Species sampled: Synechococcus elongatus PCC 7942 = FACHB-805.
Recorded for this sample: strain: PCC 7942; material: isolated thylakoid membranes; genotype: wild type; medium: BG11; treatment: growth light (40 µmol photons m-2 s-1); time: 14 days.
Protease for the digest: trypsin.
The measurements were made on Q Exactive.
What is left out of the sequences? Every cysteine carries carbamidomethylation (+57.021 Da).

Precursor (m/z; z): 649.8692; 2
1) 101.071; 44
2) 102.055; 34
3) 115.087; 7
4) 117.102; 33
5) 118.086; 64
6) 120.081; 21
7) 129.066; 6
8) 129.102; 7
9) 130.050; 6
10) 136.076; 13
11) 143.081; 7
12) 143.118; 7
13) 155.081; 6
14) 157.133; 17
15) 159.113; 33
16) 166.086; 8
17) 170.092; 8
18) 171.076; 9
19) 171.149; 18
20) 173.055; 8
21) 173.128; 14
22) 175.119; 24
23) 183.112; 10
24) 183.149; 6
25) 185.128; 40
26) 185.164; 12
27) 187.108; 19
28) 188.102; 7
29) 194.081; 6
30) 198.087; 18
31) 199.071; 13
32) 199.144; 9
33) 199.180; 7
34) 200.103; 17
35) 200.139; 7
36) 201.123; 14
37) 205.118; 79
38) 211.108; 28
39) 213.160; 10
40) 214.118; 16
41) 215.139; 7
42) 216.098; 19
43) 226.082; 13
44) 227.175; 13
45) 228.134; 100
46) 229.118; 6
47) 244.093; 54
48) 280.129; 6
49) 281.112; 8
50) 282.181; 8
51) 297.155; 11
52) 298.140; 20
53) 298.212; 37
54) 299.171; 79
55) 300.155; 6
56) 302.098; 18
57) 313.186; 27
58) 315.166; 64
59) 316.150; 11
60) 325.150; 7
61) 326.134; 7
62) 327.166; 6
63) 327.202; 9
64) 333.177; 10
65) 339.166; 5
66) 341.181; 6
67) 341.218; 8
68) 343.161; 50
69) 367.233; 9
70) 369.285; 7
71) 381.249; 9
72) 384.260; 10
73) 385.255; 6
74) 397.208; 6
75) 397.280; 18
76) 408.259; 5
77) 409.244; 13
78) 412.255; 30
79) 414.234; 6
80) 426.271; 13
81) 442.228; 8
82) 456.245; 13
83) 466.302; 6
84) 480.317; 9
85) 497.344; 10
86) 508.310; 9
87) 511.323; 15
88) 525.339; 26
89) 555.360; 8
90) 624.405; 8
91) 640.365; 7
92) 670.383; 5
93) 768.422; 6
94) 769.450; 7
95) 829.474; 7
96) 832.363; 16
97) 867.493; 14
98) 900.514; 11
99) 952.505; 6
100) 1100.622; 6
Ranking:
1. VQALLVNEVQSV	99%
Modified residues: none
Precursor error: -0.2 ppm
Share of listed intensity explained: 50%
Precursor neutral mass: 1297.724 Da
Residues whose order the peaks leave open: V1-Q2, N7-E8
Identified fragments: 118.09 y1, 205.12 y2, 333.18 y3, 228.13 b2, 299.17 b3, 412.26 b4, 525.34 b5, 624.41 b6, 867.49 b8, 187.11 y2-H2O, 315.17 y3-H2O, 316.15 y3-NH3, 414.23 y4-H2O, 211.11 b2-NH3, 508.31 b5-NH3, 200.14 a2, 384.26 a4, 497.34 a5, 298.21 ALL internal, 313.19 QAL internal, 325.15 VNE-H2O internal, 327.20 LVN internal, 343.16 VNE internal, 397.28 ALLV internal, 426.27 QALL internal, 442.23 VNEV internal, 456.25 LVNE internal, 101.07 imm(Q), 102.06 imm(E)